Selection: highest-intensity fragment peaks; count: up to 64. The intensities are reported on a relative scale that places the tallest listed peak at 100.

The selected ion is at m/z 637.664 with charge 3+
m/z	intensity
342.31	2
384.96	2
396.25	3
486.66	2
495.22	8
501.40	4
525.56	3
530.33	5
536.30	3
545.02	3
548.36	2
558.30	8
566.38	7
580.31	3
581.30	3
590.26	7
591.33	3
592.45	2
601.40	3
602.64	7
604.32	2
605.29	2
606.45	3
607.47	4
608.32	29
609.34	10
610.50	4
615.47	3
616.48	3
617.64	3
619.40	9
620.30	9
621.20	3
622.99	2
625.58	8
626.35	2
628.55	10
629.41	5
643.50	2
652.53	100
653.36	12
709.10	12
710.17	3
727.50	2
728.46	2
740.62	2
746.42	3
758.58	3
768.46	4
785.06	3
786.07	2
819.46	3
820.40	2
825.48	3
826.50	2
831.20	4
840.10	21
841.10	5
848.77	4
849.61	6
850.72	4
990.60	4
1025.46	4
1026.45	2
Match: TMYVIPFSM(+15.99)GPIGGPLSK
Posterior probability: 0.99
Molecular formula: C88H139N19O24S2
Intensity explained: 54%
Cleavages seen: 9 of 17
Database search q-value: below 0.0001
Precursor neutral mass: 1909.970 Da
Annotation:
396.25,b3
495.22,b4
501.40,y5
530.33,y11^2
558.30,y6
590.26,b5-H2O
591.33,b5-H2O isotope
608.32,b5
609.34,b5 isotope
652.53,y13^2
709.10,y14^2
768.46,y8
825.48,y9
826.50,y9 isotope
840.10,y16^2

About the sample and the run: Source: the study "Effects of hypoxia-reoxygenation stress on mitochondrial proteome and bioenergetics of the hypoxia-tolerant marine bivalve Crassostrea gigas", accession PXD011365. Sample species: Magallana gigas. Sample details: material: gill mitochondria; extract: phosphoprotein-enriched mitochondrial proteins. Protein cleavage by trypsin. Fragment tolerance: 0.5 m/z.